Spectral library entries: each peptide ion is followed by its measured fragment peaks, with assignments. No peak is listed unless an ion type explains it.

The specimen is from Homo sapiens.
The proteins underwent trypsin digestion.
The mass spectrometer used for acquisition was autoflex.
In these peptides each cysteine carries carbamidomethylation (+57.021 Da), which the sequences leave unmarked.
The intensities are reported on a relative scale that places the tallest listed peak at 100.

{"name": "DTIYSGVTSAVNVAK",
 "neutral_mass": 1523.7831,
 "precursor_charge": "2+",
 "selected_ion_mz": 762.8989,
 "mz": [217.079,312.153,330.166,493.224,530.325,580.258,601.364,688.394,736.348,754.388,754.883,789.445,888.509,945.532,1032.568,1177.629,1195.627],
 "rel_int": [10,46,26,21,19,25,9,45,13,12,17,68,17,100,89,10,66],
 "ann": ["b(2)","b(3)-18","b(3)","b(4)","y(5)","b(5)","y(6)","y(7)","b(7)","prec-17(2+)","prec-17(2+) isotope","y(8)","y(9)","y(10)","y(11)","y(12)-18","y(12)"]}
Probability: 99%

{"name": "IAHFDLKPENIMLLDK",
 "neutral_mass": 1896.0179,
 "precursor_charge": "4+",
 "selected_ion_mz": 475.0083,
 "mz": [262.138,322.184,342.201,375.219,400.160,454.226,469.240,469.252,488.307,526.283,574.788,584.281,619.344,697.373,807.465,825.447,1165.610],
 "rel_int": [68,65,45,34,18,24,17,25,100,42,35,22,62,16,15,20,15],
 "ann": ["y(2)","b(3)","int. LLD","y(3)","int. HFD","int. PENI","int. KPEN","b(4)","y(4)","b(9)(2+)","b(10)-17(2+)","b(5)","y(5)","b(6)","b(7)-18","b(7)","b(10)"]}
Probability: 99%